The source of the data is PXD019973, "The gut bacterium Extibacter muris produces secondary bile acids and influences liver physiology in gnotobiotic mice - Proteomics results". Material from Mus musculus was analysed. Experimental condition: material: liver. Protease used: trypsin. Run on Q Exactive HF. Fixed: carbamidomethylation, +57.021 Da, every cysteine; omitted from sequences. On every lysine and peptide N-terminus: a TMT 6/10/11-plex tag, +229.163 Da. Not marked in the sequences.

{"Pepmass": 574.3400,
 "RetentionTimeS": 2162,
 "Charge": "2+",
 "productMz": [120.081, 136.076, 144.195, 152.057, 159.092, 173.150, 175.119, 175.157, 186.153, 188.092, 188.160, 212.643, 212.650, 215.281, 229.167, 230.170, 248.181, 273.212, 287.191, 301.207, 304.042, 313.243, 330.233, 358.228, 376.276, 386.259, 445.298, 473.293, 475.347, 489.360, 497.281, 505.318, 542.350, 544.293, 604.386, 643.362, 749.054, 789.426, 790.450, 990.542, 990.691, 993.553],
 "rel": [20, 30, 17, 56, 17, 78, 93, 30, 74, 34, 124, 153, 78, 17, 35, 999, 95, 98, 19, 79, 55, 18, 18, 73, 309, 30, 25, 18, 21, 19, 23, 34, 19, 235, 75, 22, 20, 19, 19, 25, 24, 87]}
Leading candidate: AGADVEK (prob. 0.98)
Calculated mass: 1146.6650 Da
Precursor mass error: +0.4 ppm
Intensity explained: 59%
Cleavages seen: 5 of 6
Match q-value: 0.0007
Protein: Urocanate hydratase (Uroc1, Q8VC12)
Location: 414-420
Protein's organism: Mus musculus
Stretches of unproven order: A3-D4
Interpreted peaks: 376.276 (y1); 505.318 (y2); 604.386 (y3); 790.450 (y5); 301.207 (b1); 358.228 (b2); 544.293 (b4); 643.362 (b5); 273.212 (a1); 330.233 (a2); 230.170 (intact tag)